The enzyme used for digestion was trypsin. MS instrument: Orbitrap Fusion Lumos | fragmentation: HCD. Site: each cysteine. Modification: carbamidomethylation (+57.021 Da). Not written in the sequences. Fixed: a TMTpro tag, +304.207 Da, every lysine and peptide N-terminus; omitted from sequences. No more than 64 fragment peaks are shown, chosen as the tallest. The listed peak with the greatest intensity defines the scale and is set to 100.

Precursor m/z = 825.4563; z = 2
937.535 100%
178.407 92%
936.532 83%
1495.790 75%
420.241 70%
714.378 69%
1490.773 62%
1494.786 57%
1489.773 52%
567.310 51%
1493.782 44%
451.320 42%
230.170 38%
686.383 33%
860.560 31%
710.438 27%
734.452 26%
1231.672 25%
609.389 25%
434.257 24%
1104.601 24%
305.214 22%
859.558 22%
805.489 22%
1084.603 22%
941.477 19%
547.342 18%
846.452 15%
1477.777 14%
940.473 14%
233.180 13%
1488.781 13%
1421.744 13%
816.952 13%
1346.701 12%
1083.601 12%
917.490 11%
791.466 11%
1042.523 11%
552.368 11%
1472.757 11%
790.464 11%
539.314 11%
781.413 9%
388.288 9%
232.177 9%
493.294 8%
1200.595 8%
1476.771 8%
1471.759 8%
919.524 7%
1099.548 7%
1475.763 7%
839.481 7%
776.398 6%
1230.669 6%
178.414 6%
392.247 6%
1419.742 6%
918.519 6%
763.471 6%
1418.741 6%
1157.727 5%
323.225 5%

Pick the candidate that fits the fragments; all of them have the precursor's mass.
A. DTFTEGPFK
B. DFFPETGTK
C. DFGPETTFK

Final answer: B, DFFPETGTK. Ion matches (b and y): 3 for A, 12 for B and 5 for C.

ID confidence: 99%
Fragment ions: tag ion at 305.214, a1+ at 392.247, b1+ at 420.241, y1+ at 451.320, a2+ at 539.314, y2+ at 552.368, b2+ at 567.310, y3+ at 609.389, a3+ at 686.383, y4+ at 710.438, b3+ at 714.378, y5+ at 839.481, y6-H2O+ at 918.519, y6+ at 936.532, b5+ at 940.473, y7+ at 1083.601, y8+ at 1230.669